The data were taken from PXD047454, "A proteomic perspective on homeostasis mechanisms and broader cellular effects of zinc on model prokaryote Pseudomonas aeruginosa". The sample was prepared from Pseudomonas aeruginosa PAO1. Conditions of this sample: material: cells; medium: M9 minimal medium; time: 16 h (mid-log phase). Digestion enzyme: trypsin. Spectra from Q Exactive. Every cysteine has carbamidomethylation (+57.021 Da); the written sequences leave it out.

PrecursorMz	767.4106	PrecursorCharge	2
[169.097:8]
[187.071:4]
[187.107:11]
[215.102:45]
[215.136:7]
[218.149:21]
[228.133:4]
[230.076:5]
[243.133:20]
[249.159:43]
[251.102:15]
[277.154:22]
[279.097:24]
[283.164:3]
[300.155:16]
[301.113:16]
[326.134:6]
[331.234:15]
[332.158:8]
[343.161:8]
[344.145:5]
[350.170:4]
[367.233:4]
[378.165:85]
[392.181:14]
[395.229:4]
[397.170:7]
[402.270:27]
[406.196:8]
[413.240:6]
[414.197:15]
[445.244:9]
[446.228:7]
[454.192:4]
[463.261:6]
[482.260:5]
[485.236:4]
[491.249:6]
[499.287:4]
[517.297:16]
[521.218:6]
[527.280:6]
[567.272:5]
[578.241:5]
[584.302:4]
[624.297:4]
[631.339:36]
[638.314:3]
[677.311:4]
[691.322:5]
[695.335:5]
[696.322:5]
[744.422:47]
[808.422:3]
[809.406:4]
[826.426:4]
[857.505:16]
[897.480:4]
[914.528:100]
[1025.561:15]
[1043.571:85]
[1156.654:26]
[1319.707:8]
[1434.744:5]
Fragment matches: 218.15 is y2 +AK | 331.23 is y3 +L | 402.27 is y4 +A | 517.30 is y5 +D | 631.34 is y6 +N | 744.42 is y7 +L | 857.51 is y8 +L | 914.53 is y9 +G | 1043.57 is y10 +E | 1156.65 is y11 +L | 1319.71 is y12 +Y | 1434.74 is y13 +D | 215.10 is b2 +VD | 378.17 is b3 +Y | 491.25 is b4 +L | 677.31 is b6 +EG | 499.29 is y5-H2O | 1025.56 is y10-H2O | 187.11 is a2 | 350.17 is a3 | 187.07 is internal-EG | 215.14 is internal-LE-CO | 228.13 is internal-LN | 230.08 is internal-ND | 243.13 is internal-LE | 249.16 is internal-YL-CO | 251.10 is internal-DY-CO | 277.15 is internal-YL | 279.10 is internal-DY | 300.16 is internal-LEG | 301.11 is internal-NDA | 343.16 is internal-LND | 392.18 is internal-DYL | 406.20 is internal-YLE | 413.24 is internal-LEGL | 414.20 is internal-LNDA
Peptide: VDYLEGLLNDALAK
Match probability: 99%
Chemical formula: C69H112N16O23; Calculated mass: 1532.8086 Da; Precursor error: -1.3 ppm; Intensity explained: 85%; Backbone bonds with an ion: 12 of 13; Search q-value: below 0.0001; Order not shown by the fragments: A13-K14